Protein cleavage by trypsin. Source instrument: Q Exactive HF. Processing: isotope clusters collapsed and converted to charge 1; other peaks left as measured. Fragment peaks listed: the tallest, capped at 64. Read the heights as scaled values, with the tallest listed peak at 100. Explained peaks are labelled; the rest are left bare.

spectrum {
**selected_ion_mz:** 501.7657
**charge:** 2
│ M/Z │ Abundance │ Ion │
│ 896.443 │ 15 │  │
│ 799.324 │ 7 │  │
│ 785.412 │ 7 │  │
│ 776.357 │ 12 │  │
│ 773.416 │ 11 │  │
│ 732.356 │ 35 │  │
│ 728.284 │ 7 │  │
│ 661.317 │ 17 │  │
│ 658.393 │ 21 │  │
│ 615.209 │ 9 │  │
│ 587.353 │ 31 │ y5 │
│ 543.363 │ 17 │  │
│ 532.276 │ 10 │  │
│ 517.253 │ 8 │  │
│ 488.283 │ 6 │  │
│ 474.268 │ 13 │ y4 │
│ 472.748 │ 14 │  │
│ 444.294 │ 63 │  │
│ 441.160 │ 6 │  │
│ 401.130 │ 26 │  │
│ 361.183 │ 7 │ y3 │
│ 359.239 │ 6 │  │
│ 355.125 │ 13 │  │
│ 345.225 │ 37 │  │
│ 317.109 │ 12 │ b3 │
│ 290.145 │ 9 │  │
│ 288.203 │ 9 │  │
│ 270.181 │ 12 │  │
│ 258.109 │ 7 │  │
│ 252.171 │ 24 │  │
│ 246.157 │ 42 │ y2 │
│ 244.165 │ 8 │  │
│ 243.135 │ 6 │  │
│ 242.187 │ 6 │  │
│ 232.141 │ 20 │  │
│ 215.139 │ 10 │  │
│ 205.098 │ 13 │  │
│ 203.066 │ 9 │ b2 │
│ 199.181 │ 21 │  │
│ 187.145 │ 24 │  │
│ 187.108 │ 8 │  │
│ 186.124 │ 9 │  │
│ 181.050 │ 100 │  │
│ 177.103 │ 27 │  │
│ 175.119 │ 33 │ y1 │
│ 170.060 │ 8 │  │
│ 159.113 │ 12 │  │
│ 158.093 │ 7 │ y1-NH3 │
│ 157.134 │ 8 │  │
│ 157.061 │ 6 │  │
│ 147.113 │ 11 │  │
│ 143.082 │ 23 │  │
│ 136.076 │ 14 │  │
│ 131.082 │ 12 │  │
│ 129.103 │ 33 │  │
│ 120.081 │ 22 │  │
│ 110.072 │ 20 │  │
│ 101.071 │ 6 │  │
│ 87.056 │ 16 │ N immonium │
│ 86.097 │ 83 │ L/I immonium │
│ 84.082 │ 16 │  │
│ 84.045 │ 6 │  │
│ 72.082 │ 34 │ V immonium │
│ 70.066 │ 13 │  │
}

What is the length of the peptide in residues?
Residue count: 9.

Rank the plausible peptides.
SDNVLLDAR (firm, 99%)

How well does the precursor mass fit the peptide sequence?
Error in ppm: +2.7 (calculated m/z 501.7644).

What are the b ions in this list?
b2 and b3.

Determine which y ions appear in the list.
y1, y2, y3, y4 and y5.